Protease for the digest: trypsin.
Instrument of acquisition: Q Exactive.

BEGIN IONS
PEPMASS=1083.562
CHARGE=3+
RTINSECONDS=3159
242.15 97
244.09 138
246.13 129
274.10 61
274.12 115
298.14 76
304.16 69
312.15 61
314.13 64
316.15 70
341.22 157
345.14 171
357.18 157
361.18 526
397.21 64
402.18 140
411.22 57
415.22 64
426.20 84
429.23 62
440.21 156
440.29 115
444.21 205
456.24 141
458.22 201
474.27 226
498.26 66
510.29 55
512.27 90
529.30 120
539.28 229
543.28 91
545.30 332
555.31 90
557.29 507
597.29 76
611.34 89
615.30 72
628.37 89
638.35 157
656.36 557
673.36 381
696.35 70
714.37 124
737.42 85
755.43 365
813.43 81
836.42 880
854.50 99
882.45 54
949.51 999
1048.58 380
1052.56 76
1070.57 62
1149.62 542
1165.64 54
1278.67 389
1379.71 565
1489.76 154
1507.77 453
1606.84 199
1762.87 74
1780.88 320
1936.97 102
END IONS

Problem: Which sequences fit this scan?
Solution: VTDGALVVVDTIEGVC(+71.04)VQTETVLYQALGER (90%)

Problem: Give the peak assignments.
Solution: 304.16 is y2 +ER | 361.18 is y3 +G | 474.27 is y4 +L | 545.30 is y5 +A | 673.36 is y6 +Q | 836.42 is y7 +Y | 949.51 is y8 +L | 1048.58 is y9 +V | 1149.62 is y10 +T | 1278.67 is y11 +E | 1379.71 is y12 +T | 1507.77 is y13 +Q | 1606.84 is y14 +V | 1780.88 is y15 +C(+71.04) | 1936.97 is y17 +GV | 316.15 is b3 +VTD | 444.21 is b5 +GA | 557.29 is b6 +L | 656.36 is b7 +V | 755.43 is b8 +V | 854.50 is b9 +V | 1070.57 is b11 +DT | 1489.76 is y13-H2O | 1762.87 is y15-H2O | 298.14 is b3-H2O | 426.20 is b5-H2O | 539.28 is b6-H2O | 638.35 is b7-H2O | 737.42 is b8-H2O | 1052.56 is b11-H2O | 1165.64 is b12-H2O | 529.30 is a6 | 628.37 is a7 | 242.15 is int(GAL) | 244.09 is int(DGA) | 246.13 is int(VC(+71.04)-CO) | 274.10 is int(TDG) | 274.12 is int(VC(+71.04)) | 341.22 is int(GALV) | 345.14 is int(TDGA) | 357.18 is int(DGAL) | 402.18 is int(C(+71.04)VQ) | 415.22 is int(VVDT) | 429.23 is int(VDTI) | 458.22 is int(VQTE)

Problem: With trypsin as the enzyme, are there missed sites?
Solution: No missed cleavages.

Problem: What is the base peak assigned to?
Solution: m/z: 949.51 | Ion: y8 | Description: the last 8 residues (LYQALGER), charge 1+

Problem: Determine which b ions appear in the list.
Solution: b3, b5, b6, b7, b8, b9 and b11.

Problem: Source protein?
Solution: Elongation factor 2 (PF3D7_1451100, Q8IKW5), residues 115 to 144.